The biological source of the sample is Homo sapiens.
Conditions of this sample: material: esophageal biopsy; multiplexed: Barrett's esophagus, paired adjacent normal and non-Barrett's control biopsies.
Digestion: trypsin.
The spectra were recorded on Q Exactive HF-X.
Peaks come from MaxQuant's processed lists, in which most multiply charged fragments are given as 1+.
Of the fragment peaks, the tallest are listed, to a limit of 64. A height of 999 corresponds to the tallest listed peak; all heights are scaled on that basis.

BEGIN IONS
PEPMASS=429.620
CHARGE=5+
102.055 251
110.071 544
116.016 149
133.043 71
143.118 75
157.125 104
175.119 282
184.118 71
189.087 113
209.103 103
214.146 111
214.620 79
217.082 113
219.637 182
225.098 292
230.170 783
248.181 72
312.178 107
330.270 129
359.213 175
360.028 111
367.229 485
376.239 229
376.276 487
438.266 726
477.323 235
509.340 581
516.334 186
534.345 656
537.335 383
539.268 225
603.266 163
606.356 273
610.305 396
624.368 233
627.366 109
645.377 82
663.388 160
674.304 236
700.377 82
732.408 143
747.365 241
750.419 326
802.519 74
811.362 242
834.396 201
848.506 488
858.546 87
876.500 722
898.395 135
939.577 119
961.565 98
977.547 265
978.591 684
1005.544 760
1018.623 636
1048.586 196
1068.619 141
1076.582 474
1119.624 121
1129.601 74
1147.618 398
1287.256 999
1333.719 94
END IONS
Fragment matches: {"y(1) +R": 175.119, "y(2) +H": 312.178, "y(5) +GSM(+15.99)": 603.266, "y(6) +A": 674.304, "y(7) +H": 811.362, "y(8) +S": 898.395, "b(1) +(+229.16)-E": 359.213, "b(3) +C(+57.02)K(+229.16)": 876.500, "b(4) +E": 1005.544, "b(5) +A": 1076.582, "b(6) +A": 1147.618, "b(8) +VS": 1333.719, "y(5)-CH4SO": 539.268, "y(6)-CH4SO": 610.305, "y(7)-CH4SO": 747.365, "y(8)-CH4SO": 834.396, "b(6)-H2O": 1129.601, "a(3)": 848.506, "a(4)": 977.547, "a(5)": 1048.586, "a(6)": 1119.624, "immonium E": 102.055, "immonium H": 110.071, "immonium C(cam)": 133.043, "cleaved tag": 230.170}
Leading candidate: (+229.16)-EC(+57.02)K(+229.16)EAAVSHAGSM(+15.99)HR (prob. 99%)
PTMs: a TMT 6/10/11-plex tag on the N-terminus, carbamidomethylation on C2, a TMT 6/10/11-plex tag on K3 and oxidation on M13
Molecular formula: C82[13C]8H148N26[15N]2O28S2
Monoisotopic mass: 2143.0668 Da
Share of listed intensity explained: 44%
Backbone bonds with an ion: 11 of 14
Taxon: Homo sapiens
Order not fixed by the main ion series: C2-K3, G11-M13